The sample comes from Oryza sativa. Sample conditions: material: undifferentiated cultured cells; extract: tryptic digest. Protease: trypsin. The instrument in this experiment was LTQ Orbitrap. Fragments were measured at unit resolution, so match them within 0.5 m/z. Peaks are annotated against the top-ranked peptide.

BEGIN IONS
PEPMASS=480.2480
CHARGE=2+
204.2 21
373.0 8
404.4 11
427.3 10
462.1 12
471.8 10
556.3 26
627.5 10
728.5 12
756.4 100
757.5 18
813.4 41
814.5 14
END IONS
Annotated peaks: 204.2: y(2) | 404.4: y(4) | 427.3: b(4) | 556.3: b(5) | 627.5: b(6) | 756.4: b(7) | 757.5: b(7) 13C | 813.4: b(8) | 814.5: b(8) 13C
Putative peptide: RAQAEAEGK [0.99]
Modified residues: none; Monoisotopic mass: 958.4832 Da; Error: -1.8 ppm; Intensity explained: 85%; Cleavages seen: 5 of 8; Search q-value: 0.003; Order not shown by the fragments: R1-A4